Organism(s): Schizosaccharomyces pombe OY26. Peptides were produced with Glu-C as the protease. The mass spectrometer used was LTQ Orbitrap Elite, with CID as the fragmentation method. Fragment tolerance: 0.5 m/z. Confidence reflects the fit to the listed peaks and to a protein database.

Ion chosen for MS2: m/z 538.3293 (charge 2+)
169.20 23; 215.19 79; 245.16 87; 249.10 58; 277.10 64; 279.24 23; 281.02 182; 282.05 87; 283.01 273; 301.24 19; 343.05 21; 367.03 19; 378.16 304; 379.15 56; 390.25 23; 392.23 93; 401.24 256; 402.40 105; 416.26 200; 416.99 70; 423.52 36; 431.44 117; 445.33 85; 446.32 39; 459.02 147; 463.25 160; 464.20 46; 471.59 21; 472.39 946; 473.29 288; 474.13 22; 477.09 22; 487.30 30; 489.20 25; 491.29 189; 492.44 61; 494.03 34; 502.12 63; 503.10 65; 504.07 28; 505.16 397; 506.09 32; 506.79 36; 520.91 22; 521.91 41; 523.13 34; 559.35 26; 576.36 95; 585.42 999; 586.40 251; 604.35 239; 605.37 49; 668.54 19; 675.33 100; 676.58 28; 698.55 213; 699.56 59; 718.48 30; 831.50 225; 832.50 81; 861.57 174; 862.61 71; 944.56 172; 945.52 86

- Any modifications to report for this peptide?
  No, none.

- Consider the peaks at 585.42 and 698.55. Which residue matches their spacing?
  The gap is 113.13, which matches leucine or isoleucine (L/I), residue mass 113.08.

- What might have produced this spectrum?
    VDYLLARLL [secure]

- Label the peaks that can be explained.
  b2 at 215.19, y2 at 245.16, b3 at 378.16, b3 13C at 379.15, y3 at 401.24, b7²⁺ at 416.26, y7²⁺ at 431.44, a4 at 463.25, y4 at 472.39, b4 at 491.29, b4 13C at 492.44, a5 at 576.36, y5 at 585.42, y5 13C at 586.40, b5 at 604.35, b5 13C at 605.37, b6 at 675.33, y6 at 698.55, y6 13C at 699.56, b7 at 831.50, b7 13C at 832.50, y7 at 861.57, y7 13C at 862.61, b8 at 944.56, b8 13C at 945.52

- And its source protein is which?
  Chorismate mutase (aro7, O13739), residues 243 to 251.

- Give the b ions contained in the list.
  b2, b3, b4, b5, b6, b7 and b8.